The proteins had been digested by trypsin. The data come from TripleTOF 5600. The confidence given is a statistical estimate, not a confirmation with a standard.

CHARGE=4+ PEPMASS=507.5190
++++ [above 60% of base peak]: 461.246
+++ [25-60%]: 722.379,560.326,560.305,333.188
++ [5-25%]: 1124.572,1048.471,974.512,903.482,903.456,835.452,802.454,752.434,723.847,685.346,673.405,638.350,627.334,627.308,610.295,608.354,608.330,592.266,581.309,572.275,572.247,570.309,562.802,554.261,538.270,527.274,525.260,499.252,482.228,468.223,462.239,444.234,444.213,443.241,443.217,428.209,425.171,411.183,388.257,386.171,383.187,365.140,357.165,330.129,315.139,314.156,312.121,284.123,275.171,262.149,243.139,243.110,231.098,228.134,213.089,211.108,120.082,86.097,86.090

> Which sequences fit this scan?
LNEAAAGLNQAATELVQASR (confidence 0.99)

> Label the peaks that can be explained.
immonium L/I 86.097, b2-NH3 211.108, internal TE-H2O 213.089, b2 228.134, internal TE 231.098, internal NQ 243.110, y2 262.149, y3 333.188, b4-NH3 411.183, b4 428.209, y4-H2O 443.241, y4-NH3 444.213, y4 461.246, b5-NH3 482.228, b5 499.252, y5 560.305, b7 627.308, y6 673.405, b8-H2O 722.379, y7 802.454, y8 903.482, y9 974.512, b12 1124.572